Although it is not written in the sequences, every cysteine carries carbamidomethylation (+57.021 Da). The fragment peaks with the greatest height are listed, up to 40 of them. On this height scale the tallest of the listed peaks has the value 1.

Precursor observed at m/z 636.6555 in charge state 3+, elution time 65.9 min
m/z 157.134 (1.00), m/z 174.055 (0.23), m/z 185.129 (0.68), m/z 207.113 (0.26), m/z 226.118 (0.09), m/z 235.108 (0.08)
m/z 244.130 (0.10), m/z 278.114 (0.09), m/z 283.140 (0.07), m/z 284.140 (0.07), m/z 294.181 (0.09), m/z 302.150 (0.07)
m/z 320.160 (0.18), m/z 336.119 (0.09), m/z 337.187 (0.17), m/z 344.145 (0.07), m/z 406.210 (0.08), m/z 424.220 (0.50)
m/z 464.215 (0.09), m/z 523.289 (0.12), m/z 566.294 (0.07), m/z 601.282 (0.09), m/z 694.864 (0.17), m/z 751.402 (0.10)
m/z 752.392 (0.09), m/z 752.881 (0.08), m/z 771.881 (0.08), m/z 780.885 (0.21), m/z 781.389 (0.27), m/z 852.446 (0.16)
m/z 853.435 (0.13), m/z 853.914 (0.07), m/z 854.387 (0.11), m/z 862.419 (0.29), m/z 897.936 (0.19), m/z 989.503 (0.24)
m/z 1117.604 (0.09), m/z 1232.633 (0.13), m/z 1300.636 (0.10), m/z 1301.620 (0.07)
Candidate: IAYGDGVDKHTDLVSW(+3.99)K [0.90]
Chemical formula: C85H130N22O28; Precursor error: +1.1 ppm; Protein match: Low molecular mass lipoprotein PBMHP-12 (P09335); Location: 137-153; Neutral mass: 1906.945 Da
Peaks accounted for:
- a(2), 157.134
- b(2), 185.129
- y(3), 424.220
- y(15)²⁺, 862.419
- y(14)²⁺ M+1, 781.389
- internal-AY-CO, 207.113
- y(8), 989.503
- y(14)²⁺, 780.885
- y(16)²⁺, 897.936
- y(2)-NH3, 320.160
- y(12)²⁺, 694.864
- y(2), 337.187
- y(7), 852.446
- y(10), 1232.633
- y(4), 523.289
- y(6), 751.402
- internal-DK, 244.130
- y(9), 1117.604
- internal-YGD, 336.119
- internal-SW(+3.99), 278.114
- internal-AY, 235.108
- y(14)-H2O²⁺, 771.881
- y(3)-H2O, 406.210
- y(15)-NH3²⁺, 853.914

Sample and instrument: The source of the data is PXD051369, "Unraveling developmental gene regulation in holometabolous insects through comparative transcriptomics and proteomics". The origin of the sample is Bombyx mori. Recorded for this sample: material: whole animal; time: egg, freshly laid (white); stage: egg. Cleavage enzyme: trypsin. Instrument and fragmentation method: Orbitrap Exploris 480, HCD.